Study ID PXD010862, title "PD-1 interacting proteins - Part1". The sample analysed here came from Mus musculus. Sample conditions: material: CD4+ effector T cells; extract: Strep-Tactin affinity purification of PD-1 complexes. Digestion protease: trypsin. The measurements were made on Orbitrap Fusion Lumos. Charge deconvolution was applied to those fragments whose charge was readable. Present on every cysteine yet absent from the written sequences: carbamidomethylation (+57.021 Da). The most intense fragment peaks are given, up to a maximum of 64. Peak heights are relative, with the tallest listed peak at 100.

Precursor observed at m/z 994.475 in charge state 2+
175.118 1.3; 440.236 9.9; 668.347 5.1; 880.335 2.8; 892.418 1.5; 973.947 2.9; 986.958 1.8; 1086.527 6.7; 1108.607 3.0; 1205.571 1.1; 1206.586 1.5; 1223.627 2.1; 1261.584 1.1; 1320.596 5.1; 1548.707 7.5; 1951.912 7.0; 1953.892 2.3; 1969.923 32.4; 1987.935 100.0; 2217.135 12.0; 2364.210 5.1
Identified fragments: 175.118 y1 | 440.236 y3 | 668.347 y5 | 880.335 b7 | 1108.607 y9 | 1205.571 b10 | 1223.627 y10 | 1320.596 b11 | 1548.707 b13 | 1987.935 precursor
Candidate: LQQELDDLLVDLDHQR + a calcium ion in place of two protons (+37.947 Da) (site open)
Conf.: toss-up
Other possibilities: none
Observed mass: 1986.935 Da